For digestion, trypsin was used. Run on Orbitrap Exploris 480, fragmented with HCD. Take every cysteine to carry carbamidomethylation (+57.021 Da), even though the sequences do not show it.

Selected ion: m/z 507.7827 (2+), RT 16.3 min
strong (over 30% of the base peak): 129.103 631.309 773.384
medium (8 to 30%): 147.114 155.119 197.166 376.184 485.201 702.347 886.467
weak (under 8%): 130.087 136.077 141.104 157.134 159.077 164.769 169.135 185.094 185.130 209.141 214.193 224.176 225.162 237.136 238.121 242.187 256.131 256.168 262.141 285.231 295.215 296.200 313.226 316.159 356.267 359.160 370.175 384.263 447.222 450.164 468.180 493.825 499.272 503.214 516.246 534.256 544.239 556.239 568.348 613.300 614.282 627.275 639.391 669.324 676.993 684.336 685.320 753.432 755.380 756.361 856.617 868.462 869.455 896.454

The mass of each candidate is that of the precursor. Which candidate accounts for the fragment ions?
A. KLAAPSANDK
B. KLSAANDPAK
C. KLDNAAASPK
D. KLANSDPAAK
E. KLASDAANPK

A: KLAAPSANDK. b and y ion matches: 17 for A, 5 for B, 6 for C, 7 for D and 7 for E.

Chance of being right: 99%
Peak identities:
129.103 → y1-H2O
130.087 → y1-NH3
147.114 → y1
157.134 → internal LA-CO
159.077 → internal SA
185.094 → internal PS
185.130 → internal LA
214.193 → a2
224.176 → b2-H2O
225.162 → b2-NH3
238.121 → internal APS-H2O
242.187 → b2
256.131 → internal APS
256.168 → internal LAA
262.141 → y2
285.231 → a3
295.215 → b3-H2O
296.200 → b3-NH3
313.226 → b3
316.159 → y6²⁺
356.267 → a4
359.160 → y3-NH3
370.175 → internal PSAN
376.184 → y3
384.263 → b4
447.222 → y4
485.201 → internal PSAND
499.272 → p-NH3²⁺
516.246 → y5-H2O
534.256 → y5
568.348 → b6
613.300 → y6-H2O
614.282 → y6-NH3
631.309 → y6
639.391 → b7
684.336 → y7-H2O
685.320 → y7-NH3
702.347 → y7
753.432 → b8
755.380 → y8-H2O
756.361 → y8-NH3
773.384 → y8
868.462 → b9
886.467 → y9